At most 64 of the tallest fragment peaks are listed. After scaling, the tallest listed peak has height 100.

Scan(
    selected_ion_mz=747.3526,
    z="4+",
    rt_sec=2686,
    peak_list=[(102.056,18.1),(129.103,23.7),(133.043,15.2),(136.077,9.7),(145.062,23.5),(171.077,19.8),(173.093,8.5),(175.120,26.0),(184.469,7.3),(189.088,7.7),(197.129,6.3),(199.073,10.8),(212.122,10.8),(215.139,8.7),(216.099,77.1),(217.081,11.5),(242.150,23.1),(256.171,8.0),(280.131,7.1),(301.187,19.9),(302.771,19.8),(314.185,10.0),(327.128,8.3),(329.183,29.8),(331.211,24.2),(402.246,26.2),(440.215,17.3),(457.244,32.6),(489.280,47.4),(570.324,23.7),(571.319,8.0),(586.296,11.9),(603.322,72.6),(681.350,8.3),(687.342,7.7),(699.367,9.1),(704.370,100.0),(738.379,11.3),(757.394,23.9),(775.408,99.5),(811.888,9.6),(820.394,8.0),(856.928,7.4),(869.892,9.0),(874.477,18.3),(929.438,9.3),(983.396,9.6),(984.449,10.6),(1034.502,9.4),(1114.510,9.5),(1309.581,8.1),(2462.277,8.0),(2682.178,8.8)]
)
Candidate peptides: {"SGALQIESSEETDQGKYEC(cam)VATNSAGVR": "very high, 99%"}
PTMs: carbamidomethylation on C19
Calculated mass: 2985.3622 Da
Cleavages seen: 16 of 27
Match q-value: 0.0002
Residues the ladder does not order: S1-G2, S8-D13, Q14-E18, G26-V27
Annotation:
ion	m/z
E immonium	102.056
C(cam) immonium	133.043
Y immonium	136.077
b2	145.062
internal AT	173.093
y1	175.120
internal ES-CO	189.088
internal ES-H2O	199.073
b3	216.099
internal ES	217.081
internal LQ	242.150
a4	301.187
y3-NH3	314.185
b4	329.183
y3	331.211
y4	402.246
b5-NH3	440.215
b5	457.244
y5	489.280
b6	570.324
y6-NH3	586.296
y6	603.322
b7-H2O	681.350
y7-NH3	687.342
b7	699.367
y7	704.370
y8-H2O	757.394
y8	775.408
y15-NH3++	811.888
y15++	820.394
y9	874.477
y10	1034.502
y12-NH3	1309.581

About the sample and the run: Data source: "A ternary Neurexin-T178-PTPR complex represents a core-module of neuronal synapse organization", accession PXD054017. Organisms in this study: Mus musculus and Rattus norvegicus. Proteolysis: trypsin. Dissociation method: HCD.